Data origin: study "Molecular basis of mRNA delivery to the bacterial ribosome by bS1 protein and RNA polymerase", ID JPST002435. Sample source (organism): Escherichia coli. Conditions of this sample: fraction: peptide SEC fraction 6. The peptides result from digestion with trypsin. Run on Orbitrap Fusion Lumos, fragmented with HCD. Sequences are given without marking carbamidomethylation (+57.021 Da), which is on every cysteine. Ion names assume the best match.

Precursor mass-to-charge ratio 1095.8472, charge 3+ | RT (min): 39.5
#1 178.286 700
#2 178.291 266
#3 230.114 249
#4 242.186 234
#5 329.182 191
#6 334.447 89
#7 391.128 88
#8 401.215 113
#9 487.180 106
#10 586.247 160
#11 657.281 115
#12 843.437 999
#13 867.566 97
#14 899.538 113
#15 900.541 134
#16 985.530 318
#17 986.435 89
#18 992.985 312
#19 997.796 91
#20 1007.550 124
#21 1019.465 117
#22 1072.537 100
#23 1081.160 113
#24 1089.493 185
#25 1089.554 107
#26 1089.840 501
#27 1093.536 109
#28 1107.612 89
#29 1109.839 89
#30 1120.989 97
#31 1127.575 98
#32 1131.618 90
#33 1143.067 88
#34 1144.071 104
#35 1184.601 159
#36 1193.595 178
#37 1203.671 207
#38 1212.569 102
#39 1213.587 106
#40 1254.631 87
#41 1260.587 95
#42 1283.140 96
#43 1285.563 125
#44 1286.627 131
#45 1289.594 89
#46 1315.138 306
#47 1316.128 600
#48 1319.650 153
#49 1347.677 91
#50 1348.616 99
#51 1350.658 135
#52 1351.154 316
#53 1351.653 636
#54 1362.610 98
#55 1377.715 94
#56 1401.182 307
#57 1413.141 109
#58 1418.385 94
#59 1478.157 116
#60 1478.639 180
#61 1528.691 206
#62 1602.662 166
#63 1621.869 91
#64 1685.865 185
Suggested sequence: no peptide assigned
Observed mass: 3284.520 Da